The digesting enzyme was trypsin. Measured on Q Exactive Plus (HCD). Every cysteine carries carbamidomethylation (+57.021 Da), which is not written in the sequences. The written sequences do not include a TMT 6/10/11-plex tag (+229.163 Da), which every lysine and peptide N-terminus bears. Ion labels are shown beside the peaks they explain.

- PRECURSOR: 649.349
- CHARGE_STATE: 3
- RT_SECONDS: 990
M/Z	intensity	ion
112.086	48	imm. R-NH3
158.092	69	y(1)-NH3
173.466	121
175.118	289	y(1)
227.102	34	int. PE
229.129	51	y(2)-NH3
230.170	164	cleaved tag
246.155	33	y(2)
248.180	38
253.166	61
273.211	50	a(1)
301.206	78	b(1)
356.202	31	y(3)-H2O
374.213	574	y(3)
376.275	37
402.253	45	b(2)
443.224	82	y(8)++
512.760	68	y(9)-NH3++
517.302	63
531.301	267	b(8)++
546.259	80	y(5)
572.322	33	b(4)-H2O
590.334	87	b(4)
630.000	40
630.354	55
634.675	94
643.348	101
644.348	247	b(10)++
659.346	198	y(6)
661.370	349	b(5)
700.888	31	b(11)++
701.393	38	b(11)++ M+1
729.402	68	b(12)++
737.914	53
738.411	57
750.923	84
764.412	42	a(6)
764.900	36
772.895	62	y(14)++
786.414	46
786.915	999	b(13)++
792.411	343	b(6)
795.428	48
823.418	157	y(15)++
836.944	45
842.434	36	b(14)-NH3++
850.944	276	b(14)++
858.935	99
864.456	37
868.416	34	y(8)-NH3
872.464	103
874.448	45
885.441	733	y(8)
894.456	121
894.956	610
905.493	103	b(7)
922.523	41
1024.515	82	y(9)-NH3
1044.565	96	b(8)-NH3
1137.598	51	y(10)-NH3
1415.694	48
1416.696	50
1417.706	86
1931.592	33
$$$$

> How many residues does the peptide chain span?
16 residues.

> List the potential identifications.
1. ATTSAMLRPELGDQAR	0.99

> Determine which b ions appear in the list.
b1, b2, b4, b5, b6, b7, b8, b10, b11, b12, b13 and b14.

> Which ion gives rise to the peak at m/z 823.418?
m/z 823.418 is due to y(15)++, that is, the last 15 residues (TTSAMLRPELGDQAR), charge 2+.

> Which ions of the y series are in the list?
y1, y2, y3, y5, y6, y8, y14 and y15.